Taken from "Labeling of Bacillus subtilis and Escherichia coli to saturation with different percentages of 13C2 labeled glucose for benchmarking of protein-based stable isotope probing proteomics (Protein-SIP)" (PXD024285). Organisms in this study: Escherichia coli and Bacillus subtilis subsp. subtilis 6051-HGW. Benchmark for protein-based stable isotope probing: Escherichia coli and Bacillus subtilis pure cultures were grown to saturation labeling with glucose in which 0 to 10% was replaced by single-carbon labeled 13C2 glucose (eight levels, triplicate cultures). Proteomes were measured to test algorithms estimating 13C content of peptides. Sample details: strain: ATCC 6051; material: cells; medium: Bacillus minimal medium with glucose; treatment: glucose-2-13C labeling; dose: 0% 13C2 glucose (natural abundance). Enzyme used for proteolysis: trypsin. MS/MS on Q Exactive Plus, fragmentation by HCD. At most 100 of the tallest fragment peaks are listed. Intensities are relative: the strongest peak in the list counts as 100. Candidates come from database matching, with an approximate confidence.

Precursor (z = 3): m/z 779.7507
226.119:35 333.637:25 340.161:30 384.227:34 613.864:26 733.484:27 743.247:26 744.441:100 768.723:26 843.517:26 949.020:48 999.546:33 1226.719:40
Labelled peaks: 744.44 y7 | 843.52 y8 +V | 1226.72 y12 | 613.86 y12²⁺ | 949.02 y18²⁺ | 999.55 y19²⁺ +T | 340.16 b3 +NPQ | 226.12 int(PQ)
Match: NPQTGEEIEIPASKVPAFKPGK
Assignment confidence: 60%